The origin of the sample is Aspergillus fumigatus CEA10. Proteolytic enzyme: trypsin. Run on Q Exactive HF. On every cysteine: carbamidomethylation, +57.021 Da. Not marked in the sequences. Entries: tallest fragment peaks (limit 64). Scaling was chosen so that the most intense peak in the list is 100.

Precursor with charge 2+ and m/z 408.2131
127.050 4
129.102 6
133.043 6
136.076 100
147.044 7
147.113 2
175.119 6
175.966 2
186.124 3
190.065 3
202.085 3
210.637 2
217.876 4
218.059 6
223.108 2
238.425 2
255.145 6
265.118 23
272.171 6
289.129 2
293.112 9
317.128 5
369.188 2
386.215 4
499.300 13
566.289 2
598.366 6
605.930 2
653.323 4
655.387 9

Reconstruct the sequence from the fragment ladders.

Precursor m/z 408.2131, charge 2+, neutral mass 814.412 Da.

y series | from C-terminus | start H2O + H+ (19.018):
y1 175.119: +156.101 = R
y2 272.171: +97.052 = P
y3 386.215: +114.044 = N
y4 499.300: +113.085 = L/I
y5 598.366: +99.066 = V
y6 655.387: +57.021 = G
What is left from the last y ion to MH+: 160.03 = C(+57.02)

b series, N-terminal end first, starting from the mass of a proton (1.007):
b2 218.059: +217.052 = a gap that fits C(+57.02) + G (order open)
b3 317.128: +99.069 = V

The peptide in the match is CGVINPR, at 814.412 Da by calculation. The mass differences alone cannot distinguish L from I.

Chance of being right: 99%
Marked peaks: 175.119 y1; 272.171 y2; 386.215 y3; 499.300 y4; 598.366 y5; 655.387 y6; 218.059 b2; 317.128 b3; 255.145 y2-NH3; 369.188 y3-NH3; 133.043 a1; 190.065 a2; 289.129 a3